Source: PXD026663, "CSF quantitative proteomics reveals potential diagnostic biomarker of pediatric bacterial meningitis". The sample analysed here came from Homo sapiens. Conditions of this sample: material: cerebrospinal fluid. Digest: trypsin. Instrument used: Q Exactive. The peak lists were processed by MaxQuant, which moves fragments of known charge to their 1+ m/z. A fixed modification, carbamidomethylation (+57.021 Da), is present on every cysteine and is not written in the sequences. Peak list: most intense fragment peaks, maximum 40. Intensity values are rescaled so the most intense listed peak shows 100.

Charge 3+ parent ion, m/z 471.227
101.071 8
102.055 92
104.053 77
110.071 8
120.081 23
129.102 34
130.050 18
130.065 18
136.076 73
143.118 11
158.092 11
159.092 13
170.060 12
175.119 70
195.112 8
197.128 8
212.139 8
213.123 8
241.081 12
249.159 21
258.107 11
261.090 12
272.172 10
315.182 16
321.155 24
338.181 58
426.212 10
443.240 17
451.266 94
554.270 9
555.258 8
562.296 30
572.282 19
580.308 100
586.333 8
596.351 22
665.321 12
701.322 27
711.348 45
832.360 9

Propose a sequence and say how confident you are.
KWQEEMELYR (99%)

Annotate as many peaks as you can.
101.071 imm(Q), 102.055 imm(E), 104.053 imm(M), 136.076 imm(Y), 158.092 b2++, 159.092 imm(W), 175.119 y1, 258.107 internal-QE, 261.090 internal-EM, 315.182 b2, 321.155 y2-NH3, 338.181 y2, 426.212 b3-NH3, 443.240 b3, 451.266 y3, 554.270 b4-H2O, 555.258 b4-NH3, 562.296 y4-H2O, 572.282 b4, 580.308 y4, 701.322 b5, 711.348 y5, 832.360 b6

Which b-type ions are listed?
b2, b3, b4, b5 and b6.

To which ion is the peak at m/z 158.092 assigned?
The ion b2++ gives the peak at m/z 158.092; it corresponds to the first 2 residues (KW), charge 2+.